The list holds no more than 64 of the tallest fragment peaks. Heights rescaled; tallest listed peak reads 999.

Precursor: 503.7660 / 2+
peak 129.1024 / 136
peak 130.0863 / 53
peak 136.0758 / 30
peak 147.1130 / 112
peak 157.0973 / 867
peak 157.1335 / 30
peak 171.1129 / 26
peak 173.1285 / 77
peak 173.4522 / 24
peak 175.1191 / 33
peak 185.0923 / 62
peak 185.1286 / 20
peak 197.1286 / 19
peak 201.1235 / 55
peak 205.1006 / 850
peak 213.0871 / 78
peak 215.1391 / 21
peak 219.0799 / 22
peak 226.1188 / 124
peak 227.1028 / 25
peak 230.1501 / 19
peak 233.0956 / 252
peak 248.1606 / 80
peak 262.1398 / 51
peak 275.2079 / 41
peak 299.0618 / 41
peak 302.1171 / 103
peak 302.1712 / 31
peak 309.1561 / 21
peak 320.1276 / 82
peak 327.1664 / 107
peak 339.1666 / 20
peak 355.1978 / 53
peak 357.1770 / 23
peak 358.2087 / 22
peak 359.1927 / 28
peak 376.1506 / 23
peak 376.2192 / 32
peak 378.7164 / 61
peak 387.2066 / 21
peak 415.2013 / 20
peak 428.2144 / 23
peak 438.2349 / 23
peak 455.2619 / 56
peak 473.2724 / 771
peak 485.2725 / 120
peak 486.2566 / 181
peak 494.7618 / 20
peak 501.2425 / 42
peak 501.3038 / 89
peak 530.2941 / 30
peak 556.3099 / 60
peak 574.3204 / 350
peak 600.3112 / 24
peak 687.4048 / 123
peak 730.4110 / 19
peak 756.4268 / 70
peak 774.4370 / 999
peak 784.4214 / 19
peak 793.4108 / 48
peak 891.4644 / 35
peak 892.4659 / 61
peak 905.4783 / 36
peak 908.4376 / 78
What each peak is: 129.1024 = y(1)-H2O | 130.0863 = y(1)-NH3 | 147.1130 = y(1) | 173.1285 = internal SI-CO | 197.1286 = internal IT-H2O | 201.1235 = internal SI | 205.1006 = a(2) | 215.1391 = internal IT | 219.0799 = internal MS | 226.1188 = internal PQ | 230.1501 = y(2)-H2O | 233.0956 = b(2) | 248.1606 = y(2) | 302.1171 = b(3)-H2O | 302.1712 = internal SIT | 309.1561 = internal TPQ-H2O | 320.1276 = b(3) | 327.1664 = internal TPQ | 358.2087 = y(3)-H2O | 359.1927 = y(3)-NH3 | 376.2192 = y(3) | 378.7164 = y(7)-H2O^2+ | 415.2013 = b(4)-H2O | 428.2144 = internal TPQT | 455.2619 = y(4)-H2O | 473.2724 = y(4) | 494.7618 = parent-H2O^2+ | 556.3099 = y(5)-H2O | 574.3204 = y(5) | 687.4048 = y(6) | 756.4268 = y(7)-H2O | 774.4370 = y(7) | 905.4783 = y(8)
Best match: TMSITPQTK, confident
Modified residues: none
Mass error: +1.0 ppm
Matched intensity: 68%
Backbone bonds with an ion: 8 of 8
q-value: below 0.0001
Organism: Sulfurospirillum multivorans
Precursor neutral mass: 1005.517 Da
Order not fixed by the main ion series: none

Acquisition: Species listed for the study: Sulfurospirillum multivorans and Sulfurospirillum cavolei NBRC 109482. Sample conditions: material: cells; extract: crude extract, short SDS gel cleanup. The peptides result from digestion with trypsin. The fragmentation method was HCD, and the measurements were made on Orbitrap Fusion.